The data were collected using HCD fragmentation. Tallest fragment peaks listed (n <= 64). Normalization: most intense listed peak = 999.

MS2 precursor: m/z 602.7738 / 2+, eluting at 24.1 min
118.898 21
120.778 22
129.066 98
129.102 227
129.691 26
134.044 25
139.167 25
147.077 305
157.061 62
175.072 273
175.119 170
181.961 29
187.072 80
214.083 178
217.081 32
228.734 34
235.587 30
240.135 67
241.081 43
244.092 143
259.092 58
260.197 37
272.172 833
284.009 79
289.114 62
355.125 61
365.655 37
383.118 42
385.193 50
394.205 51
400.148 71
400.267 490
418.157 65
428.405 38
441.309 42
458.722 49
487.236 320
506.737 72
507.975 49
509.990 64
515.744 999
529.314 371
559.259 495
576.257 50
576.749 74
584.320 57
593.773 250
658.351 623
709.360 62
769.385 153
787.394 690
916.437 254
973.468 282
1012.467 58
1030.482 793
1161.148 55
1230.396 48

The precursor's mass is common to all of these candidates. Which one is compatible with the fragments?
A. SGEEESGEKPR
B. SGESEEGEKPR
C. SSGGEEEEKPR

C; SSGGEEEEKPR. The b and y ion matches total 5 for A, 5 for B and 17 for C.

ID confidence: 0.90
Ion assignments: 515.74 y9++, 272.17 y2, 1030.48 y9, 787.39 y6, 658.35 y5, 559.26 y10++, 400.27 y3, 529.31 y4, 487.24 y8++, 147.08 a2, 973.47 y8, 175.07 b2, 916.44 y7, 593.77 precursor-H2O++, 214.08 b3-H2O, 175.12 y1, 769.39 y6-H2O, 244.09 internal GGE, 187.07 internal GE, 506.74 y9-H2O++, 400.15 b5-H2O, 418.16 b5, 289.11 b4, 157.06 b2-H2O, 1012.47 y9-H2O, 259.09 internal EE, 394.21 y6++, 385.19 y6-H2O++, 458.72 y7++, 241.08 internal EE-H2O